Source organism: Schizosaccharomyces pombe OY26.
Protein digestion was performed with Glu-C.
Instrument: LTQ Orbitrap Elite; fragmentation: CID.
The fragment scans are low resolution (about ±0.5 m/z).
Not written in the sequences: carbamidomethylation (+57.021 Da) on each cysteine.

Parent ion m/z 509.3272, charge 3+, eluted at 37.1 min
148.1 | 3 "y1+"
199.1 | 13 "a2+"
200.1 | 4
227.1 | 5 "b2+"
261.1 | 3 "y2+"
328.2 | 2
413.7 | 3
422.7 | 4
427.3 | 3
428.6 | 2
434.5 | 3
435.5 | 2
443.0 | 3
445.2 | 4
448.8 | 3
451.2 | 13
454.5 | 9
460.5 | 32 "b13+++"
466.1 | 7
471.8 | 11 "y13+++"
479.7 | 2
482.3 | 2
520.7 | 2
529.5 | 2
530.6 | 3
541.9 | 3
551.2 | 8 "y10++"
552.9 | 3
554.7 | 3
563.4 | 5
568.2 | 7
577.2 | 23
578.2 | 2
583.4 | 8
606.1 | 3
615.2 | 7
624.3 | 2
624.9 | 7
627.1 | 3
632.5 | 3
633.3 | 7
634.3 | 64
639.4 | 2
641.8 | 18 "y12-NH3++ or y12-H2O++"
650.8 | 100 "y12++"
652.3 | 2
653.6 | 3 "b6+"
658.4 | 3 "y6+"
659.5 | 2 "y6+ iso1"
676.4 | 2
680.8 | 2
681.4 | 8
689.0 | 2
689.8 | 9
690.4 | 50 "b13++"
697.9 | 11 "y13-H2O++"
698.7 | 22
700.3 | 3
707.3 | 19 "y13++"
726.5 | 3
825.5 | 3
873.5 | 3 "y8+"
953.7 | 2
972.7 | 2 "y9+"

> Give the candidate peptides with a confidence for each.
- LLAKKVSKKPATLE | near certain

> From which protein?
Probable pyruvate decarboxylase Pdc101 (pdc101, Q92345), residues 337 to 350.

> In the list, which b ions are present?
b2, b6 and b13.

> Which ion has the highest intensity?
The m/z 650.8 peak is y12++, meaning the last 12 residues (AKKVSKKPATLE), charge 2+.